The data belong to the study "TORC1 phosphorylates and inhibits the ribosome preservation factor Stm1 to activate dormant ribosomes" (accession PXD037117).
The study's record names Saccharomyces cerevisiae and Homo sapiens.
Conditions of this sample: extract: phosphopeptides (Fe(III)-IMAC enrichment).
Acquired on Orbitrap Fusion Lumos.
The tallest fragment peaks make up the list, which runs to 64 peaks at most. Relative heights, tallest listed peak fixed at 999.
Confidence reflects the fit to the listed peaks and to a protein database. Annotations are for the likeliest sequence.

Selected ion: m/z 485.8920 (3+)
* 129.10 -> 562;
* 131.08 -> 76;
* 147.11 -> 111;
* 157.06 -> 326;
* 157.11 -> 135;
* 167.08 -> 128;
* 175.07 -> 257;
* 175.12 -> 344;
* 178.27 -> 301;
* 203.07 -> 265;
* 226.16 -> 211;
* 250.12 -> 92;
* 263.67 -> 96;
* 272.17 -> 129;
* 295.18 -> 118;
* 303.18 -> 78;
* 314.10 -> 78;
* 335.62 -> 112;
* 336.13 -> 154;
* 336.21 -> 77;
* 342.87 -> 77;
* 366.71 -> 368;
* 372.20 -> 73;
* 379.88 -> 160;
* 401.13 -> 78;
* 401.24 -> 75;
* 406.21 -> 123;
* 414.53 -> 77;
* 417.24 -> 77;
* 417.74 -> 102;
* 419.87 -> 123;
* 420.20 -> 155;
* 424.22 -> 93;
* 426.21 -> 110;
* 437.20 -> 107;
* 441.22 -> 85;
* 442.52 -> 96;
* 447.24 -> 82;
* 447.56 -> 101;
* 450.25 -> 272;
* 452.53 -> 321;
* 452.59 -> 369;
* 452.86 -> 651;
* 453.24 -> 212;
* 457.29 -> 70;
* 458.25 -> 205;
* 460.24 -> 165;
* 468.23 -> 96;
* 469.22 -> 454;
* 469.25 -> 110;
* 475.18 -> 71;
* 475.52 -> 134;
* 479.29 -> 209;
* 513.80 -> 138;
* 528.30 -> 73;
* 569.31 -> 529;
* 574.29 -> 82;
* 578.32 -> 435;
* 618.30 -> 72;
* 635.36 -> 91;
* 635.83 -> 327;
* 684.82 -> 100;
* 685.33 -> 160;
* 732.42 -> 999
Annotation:
y6: 732.42
y6++: 366.71
y1: 175.12
y11-H3PO4++: 635.83
y3: 450.25
b2: 203.07
a2: 175.07
p-H3PO4+++: 453.24
y8++: 479.29
y11++ 13C: 685.33
y9-H3PO4++: 513.80
y1-H2O: 157.11
y11++: 684.82
y5: 635.36
y2: 303.18
b3-H2O: 314.10
b4-H3PO4: 401.13
y10-H2O++: 618.30
Ranked matches:
1. SDES[Phospho]PKPGKFQR - 99%
Formula: C59H95N18O23P; Calculated monoisotopic mass: 1454.6555 Da; Mass error: -0.9 ppm; Share of listed intensity explained: 34%; Bonds covered: 8 of 11; Precursor neutral mass: 1454.654 Da